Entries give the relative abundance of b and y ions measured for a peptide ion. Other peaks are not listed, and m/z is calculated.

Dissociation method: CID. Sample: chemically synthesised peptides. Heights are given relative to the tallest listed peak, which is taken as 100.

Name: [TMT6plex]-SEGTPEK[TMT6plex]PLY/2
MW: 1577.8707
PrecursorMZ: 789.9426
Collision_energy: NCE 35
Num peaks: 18
317.20 6 b1
392.22 3 y3
446.24 18 b2
503.27 9 b3
567.32 16 y8(2+)
594.34 100 b7(2+)
604.31 35 b4
642.86 12 b8(2+)
699.41 53 b9(2+)
701.37 2 b5
749.48 32 y4
830.41 28 b6
878.52 2 y5
975.57 53 y6
1076.62 5 y7
1133.64 20 y8
1187.67 11 b7
1262.68 6 y9

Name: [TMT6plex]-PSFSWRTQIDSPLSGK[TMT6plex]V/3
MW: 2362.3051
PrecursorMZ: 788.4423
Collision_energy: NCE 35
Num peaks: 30
415.27 1 y6(2+)
475.34 2 y2
495.77 3 b6(2+)
532.37 4 y3
546.30 1 b7(2+)
561.32 2 b3
572.84 2 y9(2+)
610.32 3 b8(2+)
619.40 7 y4
648.36 4 b4
666.87 4 b9(2+)
687.40 1 y11(2+)
724.38 100 b10(2+)
732.48 4 y5
765.45 1 y12(2+)
767.90 8 b11(2+)
816.42 2 b12(2+)
829.53 9 y6
834.43 2 b5
858.49 1 y13(2+)
872.96 2 b13(2+)
902.00 1 y14(2+)
916.57 45 y7
944.99 1 b15(2+)
975.54 3 y15(2+)
1031.59 5 y8
1144.68 1 y9
1219.64 1 b8
1373.78 1 y11
1447.75 2 b10

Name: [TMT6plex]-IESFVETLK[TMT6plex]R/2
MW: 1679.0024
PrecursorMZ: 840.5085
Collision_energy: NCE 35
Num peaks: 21
343.25 18 b1
472.30 37 b2
532.38 6 y2
559.33 13 b3
561.35 2 y7(2+)
604.86 27 y8(2+)
645.46 7 y3
669.38 4 y9(2+)
706.40 21 b4
746.51 100 y4
753.45 34 b9(2+)
805.47 23 b5
875.55 15 y5
934.51 46 b6
974.62 23 y6
1035.56 10 b7
1121.69 24 y7
1148.64 9 b8
1208.72 42 y8
1337.76 51 y9
1505.90 36 b9

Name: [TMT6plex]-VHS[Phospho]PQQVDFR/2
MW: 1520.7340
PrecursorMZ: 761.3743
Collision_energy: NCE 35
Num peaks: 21
322.19 72 y2
329.24 14 b1
437.21 4 y3
466.30 10 b2
493.74 1 b6(2+)
536.28 23 y4
597.26 1 y9(2+)
600.78 2 b8(2+)
633.30 3 b3
664.34 6 y5
674.32 2 b9(2+)
730.35 5 b4
792.40 1 y6
858.41 4 b5
889.45 100 y7
986.47 5 b6
1056.45 4 y8
1085.53 6 b7
1193.51 6 y9
1200.56 46 b8
1347.63 3 b9

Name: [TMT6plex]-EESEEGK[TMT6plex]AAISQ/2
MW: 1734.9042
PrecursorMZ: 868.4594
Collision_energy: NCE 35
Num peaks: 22
359.21 5 b1
488.26 7 b2
489.27 1 y5
575.29 3 b3
624.84 17 y10(2+)
659.85 30 b8(2+)
695.37 100 b9(2+)
704.33 10 b4
751.91 63 b10(2+)
795.42 33 b11(2+)
833.37 17 b5
846.52 5 y6
890.39 2 b6
903.55 14 y7
1032.59 6 y8
1161.63 3 y9
1247.65 3 b7
1248.66 8 y10
1318.69 2 b8
1377.71 4 y11
1389.73 2 b9
1502.81 1 b10

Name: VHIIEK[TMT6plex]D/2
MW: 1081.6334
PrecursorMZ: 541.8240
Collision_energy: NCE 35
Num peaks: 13
237.13 59 b2
296.68 6 b5(2+)
350.22 76 b3
367.22 3 y4(2+)
423.76 6 y5(2+)
463.30 39 b4
475.31 95 b6(2+)
491.30 27 y2
492.29 47 y6(2+)
592.35 16 b5
620.35 43 y3
733.43 100 y4
846.51 100 y5

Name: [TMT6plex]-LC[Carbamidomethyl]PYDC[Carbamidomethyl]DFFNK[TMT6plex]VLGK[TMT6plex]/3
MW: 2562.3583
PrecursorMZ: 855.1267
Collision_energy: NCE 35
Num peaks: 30
343.25 11 b1
376.28 5 y1
433.30 15 y2
501.86 7 y5(2+)
503.28 20 b2
546.38 19 y3
558.88 9 y6(2+)
632.41 6 y7(2+)
645.45 13 y4
705.95 100 y8(2+)
763.40 6 b4
843.48 28 y10(2+)
878.43 35 b5
900.99 6 y11(2+)
959.97 27 b11(2+)
982.52 3 y12(2+)
1002.71 2 y5
1009.50 28 b12(2+)
1031.05 52 y13(2+)
1066.04 19 b13(2+)
1094.55 6 b14(2+)
1111.06 39 y14(2+)
1116.75 3 y6
1153.49 33 b7
1263.82 2 y7
1300.55 3 b8
1410.89 2 y8
1447.62 2 b9
1561.67 2 b10
1685.94 2 y10

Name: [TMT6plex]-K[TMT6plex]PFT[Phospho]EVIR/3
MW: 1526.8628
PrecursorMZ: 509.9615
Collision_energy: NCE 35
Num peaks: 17
175.12 22 y1
288.20 21 y2
294.22 69 b1(2+)
342.74 2 b2(2+)
387.27 16 y3
416.28 37 b3(2+)
422.70 8 y6(2+)
471.23 100 y7(2+)
516.31 28 y4
571.31 12 b5(2+)
587.43 9 b1
620.84 30 b6(2+)
677.38 51 b7(2+)
684.48 2 b2
697.33 2 y5
844.40 12 y6
941.45 13 y7

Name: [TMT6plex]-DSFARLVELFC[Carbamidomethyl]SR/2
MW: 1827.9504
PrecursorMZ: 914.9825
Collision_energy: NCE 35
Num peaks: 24
345.20 6 b1
422.18 1 y3
432.23 1 b2
460.26 1 b6(2+)
569.25 3 y4
574.32 3 b8(2+)
579.30 2 b3
630.86 3 b9(2+)
650.33 2 b4
682.33 22 y5
699.37 3 y11(2+)
704.40 3 b10(2+)
742.89 100 y12(2+)
784.41 7 b11(2+)
806.44 4 b5
811.38 5 y6
827.93 6 b12(2+)
1018.59 3 b7
1023.53 8 y8
1147.63 15 b8
1260.71 2 b9
1407.78 2 b10
1484.77 2 y12
1654.85 3 b12

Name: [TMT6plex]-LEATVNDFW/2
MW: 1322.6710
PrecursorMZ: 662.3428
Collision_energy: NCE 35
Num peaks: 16
205.10 17 y1
343.25 5 b1
352.17 17 y2
467.19 5 y3
472.30 8 b2
543.33 19 b3
581.24 22 y4
644.38 47 b4
680.30 5 y5
743.45 53 b5
781.35 8 y6
852.39 4 y7
857.49 12 b6
972.52 81 b7
981.43 3 y8
1119.59 100 b8